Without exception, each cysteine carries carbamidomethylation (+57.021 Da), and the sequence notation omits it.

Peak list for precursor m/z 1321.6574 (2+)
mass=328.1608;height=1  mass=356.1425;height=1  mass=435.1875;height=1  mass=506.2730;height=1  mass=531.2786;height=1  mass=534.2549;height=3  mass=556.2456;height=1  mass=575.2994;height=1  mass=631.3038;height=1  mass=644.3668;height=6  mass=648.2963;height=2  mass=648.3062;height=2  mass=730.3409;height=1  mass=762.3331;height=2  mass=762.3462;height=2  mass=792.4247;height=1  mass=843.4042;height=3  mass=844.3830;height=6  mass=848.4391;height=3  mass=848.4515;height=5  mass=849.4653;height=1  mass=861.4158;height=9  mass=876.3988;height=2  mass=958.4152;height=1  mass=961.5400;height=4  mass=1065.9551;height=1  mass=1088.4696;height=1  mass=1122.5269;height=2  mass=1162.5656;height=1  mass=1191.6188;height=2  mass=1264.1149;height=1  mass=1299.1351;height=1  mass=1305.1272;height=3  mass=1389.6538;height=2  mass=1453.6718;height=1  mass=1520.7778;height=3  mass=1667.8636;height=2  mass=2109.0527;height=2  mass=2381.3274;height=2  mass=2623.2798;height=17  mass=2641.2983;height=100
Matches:
1) ATFDVNNVNFTDLTELGFLDTPAK - confident, 99%
Modified residues: none | Theoretical neutral mass: 2641.2912 Da | Precursor mass error: +3.4 ppm | Intensity explained: 27% | Backbone bonds with an ion: 12 of 23 | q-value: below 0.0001 | From protein: Uncharacterized protein (D1632_12115, A0A3M7L8M7) | Protein's organism: Chryseobacterium nematophagum | Residues whose order the peaks leave open: A1-D4, T11-L13, T14-E15, G17-F18, D20-K24
Fragment ions:
328.1608 → int. VNN
435.1875 → b4
531.2786 → y5
534.2549 → b5
644.3668 → y6
648.2963 → b6
762.3462 → b7
843.4042 → b8-18
844.3830 → b8-17
848.4515 → y8
861.4158 → b8
958.4152 → b9-17
961.5400 → y9
1122.5269 → b10
1191.6188 → y11
1520.7778 → y14
1667.8636 → y15
2109.0527 → y19

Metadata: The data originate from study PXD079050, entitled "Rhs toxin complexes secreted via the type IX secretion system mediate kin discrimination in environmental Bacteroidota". Taxon: Chryseobacterium nematophagum. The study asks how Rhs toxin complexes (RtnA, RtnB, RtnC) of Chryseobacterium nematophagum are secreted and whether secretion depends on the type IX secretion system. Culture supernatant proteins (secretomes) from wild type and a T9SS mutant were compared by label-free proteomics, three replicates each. Recorded for this sample: material: culture supernatant (secreted proteins); time: overnight culture; extract: TCA precipitation. Protein cleavage by trypsin. Data acquired on timsTOF HT.